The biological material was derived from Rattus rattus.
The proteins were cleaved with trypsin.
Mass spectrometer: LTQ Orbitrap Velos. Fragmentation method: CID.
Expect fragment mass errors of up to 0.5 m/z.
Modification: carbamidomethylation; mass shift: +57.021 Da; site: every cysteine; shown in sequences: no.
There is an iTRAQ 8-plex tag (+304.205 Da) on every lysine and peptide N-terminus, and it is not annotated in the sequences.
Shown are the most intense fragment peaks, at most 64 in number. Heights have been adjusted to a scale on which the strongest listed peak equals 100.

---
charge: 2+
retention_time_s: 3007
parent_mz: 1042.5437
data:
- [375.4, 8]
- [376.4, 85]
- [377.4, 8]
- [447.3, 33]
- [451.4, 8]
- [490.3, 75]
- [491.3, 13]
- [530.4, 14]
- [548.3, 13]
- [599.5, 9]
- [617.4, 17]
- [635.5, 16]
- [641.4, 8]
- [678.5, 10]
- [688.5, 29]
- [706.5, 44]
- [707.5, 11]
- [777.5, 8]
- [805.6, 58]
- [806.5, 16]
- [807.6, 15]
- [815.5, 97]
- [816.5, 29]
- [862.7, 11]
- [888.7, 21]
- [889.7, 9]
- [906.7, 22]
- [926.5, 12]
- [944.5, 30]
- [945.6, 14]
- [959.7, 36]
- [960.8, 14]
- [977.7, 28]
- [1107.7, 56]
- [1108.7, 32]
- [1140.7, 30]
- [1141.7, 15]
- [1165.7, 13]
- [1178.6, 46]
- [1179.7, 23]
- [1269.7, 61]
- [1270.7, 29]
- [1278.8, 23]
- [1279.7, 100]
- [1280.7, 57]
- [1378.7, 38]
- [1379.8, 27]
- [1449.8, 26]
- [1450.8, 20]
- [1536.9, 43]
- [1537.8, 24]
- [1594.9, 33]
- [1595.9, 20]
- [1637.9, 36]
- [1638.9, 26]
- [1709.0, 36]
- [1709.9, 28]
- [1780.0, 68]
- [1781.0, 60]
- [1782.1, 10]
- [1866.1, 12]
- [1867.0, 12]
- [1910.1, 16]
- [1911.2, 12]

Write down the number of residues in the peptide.
Peptide length = 17 residues.

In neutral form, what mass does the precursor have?
2083.073 Da, from (m/z − 1.00728) × 2.

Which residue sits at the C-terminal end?
Arginine, written R.

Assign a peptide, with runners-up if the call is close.
AATSAVTAYEPLDSLDR (0.99)

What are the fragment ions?
376.4 = b1, 377.4 = b1 isotope, 447.3 = b2, 490.3 = y4, 491.3 = y4 isotope, 530.4 = b3-H2O, 548.3 = b3, 617.4 = b4-H2O, 635.5 = b4, 678.5 = a5, 688.5 = b5-H2O, 706.5 = b5, 707.5 = b5 isotope, 777.5 = a6, 805.6 = b6, 806.5 = b6 isotope, 815.5 = y7, 816.5 = y7 isotope, 888.7 = b7-H2O, 889.7 = b7-H2O isotope, 906.7 = b7, 926.5 = y8-H2O, 944.5 = y8, 945.6 = y8 isotope, 959.7 = b8-H2O, 960.8 = b8-H2O isotope, 977.7 = b8, 1107.7 = y9, 1108.7 = y9 isotope, 1140.7 = b9, 1141.7 = b9 isotope, 1178.6 = y10, 1179.7 = y10 isotope, 1269.7 = b10, 1270.7 = b10 isotope, 1279.7 = y11, 1280.7 = y11 isotope, 1378.7 = y12, 1379.8 = y12 isotope, 1449.8 = y13, 1450.8 = y13 isotope, 1536.9 = y14, 1537.8 = y14 isotope, 1594.9 = b13, 1595.9 = b13 isotope, 1637.9 = y15, 1638.9 = y15 isotope, 1709.0 = y16, 1709.9 = y16 isotope, 1910.1 = b16, 1911.2 = b16 isotope

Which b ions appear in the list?
b1, b2, b3, b4, b5, b6, b7, b8, b9, b10, b13 and b16.

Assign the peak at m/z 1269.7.
The signal at m/z 1269.7 corresponds to b10, namely the first 10 residues (AATSAVTAYE), charge 1+.

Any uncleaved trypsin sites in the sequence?
It has none.

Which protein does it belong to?
RNA-binding protein 15 (Rbm15, M0R3Z8, Rattus norvegicus), residues 599 to 615.